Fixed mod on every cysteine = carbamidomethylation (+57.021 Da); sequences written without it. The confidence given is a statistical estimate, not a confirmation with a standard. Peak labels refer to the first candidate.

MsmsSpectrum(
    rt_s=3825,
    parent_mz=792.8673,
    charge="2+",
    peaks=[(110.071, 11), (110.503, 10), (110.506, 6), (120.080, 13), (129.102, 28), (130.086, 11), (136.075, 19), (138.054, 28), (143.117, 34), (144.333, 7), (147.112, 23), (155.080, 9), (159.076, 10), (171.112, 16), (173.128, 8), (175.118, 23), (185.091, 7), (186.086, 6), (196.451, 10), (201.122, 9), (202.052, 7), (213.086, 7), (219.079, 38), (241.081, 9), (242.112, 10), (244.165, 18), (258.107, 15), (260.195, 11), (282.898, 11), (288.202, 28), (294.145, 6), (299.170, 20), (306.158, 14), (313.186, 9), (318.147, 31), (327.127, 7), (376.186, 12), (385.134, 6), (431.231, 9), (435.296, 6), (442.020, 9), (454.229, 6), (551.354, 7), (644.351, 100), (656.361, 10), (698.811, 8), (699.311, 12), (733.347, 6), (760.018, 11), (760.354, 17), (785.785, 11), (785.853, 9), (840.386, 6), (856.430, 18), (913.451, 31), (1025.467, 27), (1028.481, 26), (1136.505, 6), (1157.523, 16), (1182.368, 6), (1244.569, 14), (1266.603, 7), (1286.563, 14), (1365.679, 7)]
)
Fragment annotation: 644.351 is y5 | 143.117 is a2 | 913.451 is y8 | 1028.481 is y9 | 175.118 is y1 | 299.170 is b3 | 856.430 is y7 | 1157.523 is y10 | 171.112 is b2 | 306.158 is y2 | 1286.563 is y11 | 699.311 is y12-H2O 2+ iso1 | 698.811 is y12-H2O 2+ | 385.134 is int DGPD | 454.229 is int DPQI
Hits: {"GIQEEDGPDPQIMR": 0.99}
Mass error: -3.1 ppm | Explained intensity: 36% | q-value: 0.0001 | Source protein: Pre-B-cell leukemia transcription factor 1-like (LOC115582743, A0A671WLX9) | Observed mass: 1583.720 Da | Order not shown by the fragments: G1-I2, P8-D9, P10-I12

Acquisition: The origin of the sample is Sparus aurata. The sample: material: skin mucus; treatment: repeated net-handling. The digest was prepared with trypsin. Which instrument? Q Exactive.